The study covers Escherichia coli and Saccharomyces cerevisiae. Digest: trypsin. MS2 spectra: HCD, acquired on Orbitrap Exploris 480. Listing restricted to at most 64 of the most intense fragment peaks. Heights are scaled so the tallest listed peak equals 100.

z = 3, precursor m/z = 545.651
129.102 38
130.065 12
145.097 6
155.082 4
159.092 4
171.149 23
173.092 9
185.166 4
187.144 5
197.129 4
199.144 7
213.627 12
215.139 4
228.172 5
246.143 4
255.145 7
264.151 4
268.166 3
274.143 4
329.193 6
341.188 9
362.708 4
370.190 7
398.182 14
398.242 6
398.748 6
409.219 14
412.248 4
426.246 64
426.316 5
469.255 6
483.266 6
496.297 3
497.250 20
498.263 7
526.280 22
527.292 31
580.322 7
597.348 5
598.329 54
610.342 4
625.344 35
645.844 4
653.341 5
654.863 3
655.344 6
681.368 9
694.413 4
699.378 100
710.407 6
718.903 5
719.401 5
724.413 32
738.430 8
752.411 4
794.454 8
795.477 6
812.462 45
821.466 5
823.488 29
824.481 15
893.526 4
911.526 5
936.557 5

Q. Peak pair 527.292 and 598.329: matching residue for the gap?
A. The gap comes to 71.037. The residue that fits is alanine (A), residue mass 71.037.

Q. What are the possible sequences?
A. VVKPGGWVITATPGPR
Match confidence: 0.99
Next best: none found

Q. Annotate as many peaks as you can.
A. 329.193 y3+, 426.246 y4+, 213.627 y4++, 527.292 y5+, 264.151 y5++, 598.329 y6+, 699.378 y7+, 812.462 y8+, 911.526 y9+, 654.863 y13++, 718.903 y14++, 199.144 b2+, 724.413 b7+, 362.708 b7++, 823.488 b8+, 412.248 b8++, 936.557 b9+, 255.145 y2-NH3+, 409.219 y4-NH3+, 580.322 y6-H2O+, 681.368 y7-H2O+, 341.188 y7-H2O++, 794.454 y8-H2O+, 893.526 y9-H2O+, 645.844 y13-H2O++, 171.149 a2+, 145.097 int. TA-CO, 155.082 int. PG, 173.092 int. TA, 187.144 int. IT-CO, 197.129 int. IT-H2O, 215.139 int. IT, 228.172 int. VK, 398.182 int. PGGW, 497.250 int. PGGWV, 159.092 immonium W, 719.401 y14++ iso1

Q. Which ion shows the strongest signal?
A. m/z 699.378 is labelled y7+, which refers to the last 7 residues (TATPGPR), charge 1+.

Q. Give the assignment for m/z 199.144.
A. The signal at m/z 199.144 corresponds to b2+, namely the first 2 residues (VV), charge 1+.

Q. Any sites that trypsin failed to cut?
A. It has none.

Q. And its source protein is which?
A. 23S rRNA (guanine(745)-N(1))-methyltransferase (rlmA, P36999, Escherichia coli), residues 167 to 182.